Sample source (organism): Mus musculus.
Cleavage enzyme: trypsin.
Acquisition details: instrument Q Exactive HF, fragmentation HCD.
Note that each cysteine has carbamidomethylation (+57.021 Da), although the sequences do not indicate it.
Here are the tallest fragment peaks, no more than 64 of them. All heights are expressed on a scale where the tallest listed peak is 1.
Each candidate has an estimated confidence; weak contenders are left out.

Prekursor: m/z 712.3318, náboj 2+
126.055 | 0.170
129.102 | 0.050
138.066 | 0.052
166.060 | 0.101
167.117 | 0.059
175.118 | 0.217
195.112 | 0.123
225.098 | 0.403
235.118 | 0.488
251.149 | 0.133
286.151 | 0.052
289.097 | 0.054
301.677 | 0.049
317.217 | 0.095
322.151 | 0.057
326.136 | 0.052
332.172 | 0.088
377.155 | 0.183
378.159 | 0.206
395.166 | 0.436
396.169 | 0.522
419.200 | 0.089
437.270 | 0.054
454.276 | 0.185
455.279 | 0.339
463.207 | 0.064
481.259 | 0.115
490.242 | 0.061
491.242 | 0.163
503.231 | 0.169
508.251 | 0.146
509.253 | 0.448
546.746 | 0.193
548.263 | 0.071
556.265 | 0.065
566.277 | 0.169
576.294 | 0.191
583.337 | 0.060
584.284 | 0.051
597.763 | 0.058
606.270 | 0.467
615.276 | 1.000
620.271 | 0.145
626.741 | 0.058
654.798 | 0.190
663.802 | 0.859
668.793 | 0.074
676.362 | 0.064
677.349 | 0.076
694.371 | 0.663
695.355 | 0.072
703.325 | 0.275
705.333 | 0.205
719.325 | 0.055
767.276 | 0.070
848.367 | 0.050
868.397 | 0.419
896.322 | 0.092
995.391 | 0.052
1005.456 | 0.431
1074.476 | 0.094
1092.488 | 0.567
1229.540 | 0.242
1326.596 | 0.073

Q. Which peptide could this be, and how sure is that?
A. PPHSHYELCQR
Confidence: confident

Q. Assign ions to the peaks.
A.
167.117,a2
175.118,y1
195.112,b2
225.098,internal-HS
235.118,internal-PH
286.151,y2-NH3
289.097,internal-CQ
322.151,internal-PHS
332.172,b3
419.200,b4
463.207,y3
503.231,y7 2+
546.746,y8 2+
556.265,b5
576.294,y4
606.270,y9-H2O 2+
615.276,y9 2+
654.798,y10-H2O 2+
663.802,y10 2+
703.325,parent-H2O 2+
705.333,y5
719.325,b6
848.367,b7
868.397,y6
1005.456,y7
1074.476,y8-H2O
1092.488,y8
1229.540,y9
1326.596,y10

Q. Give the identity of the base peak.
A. m/z 615.276 represents y9 2+, namely the last 9 residues (HSHYELCQR), charge 2+.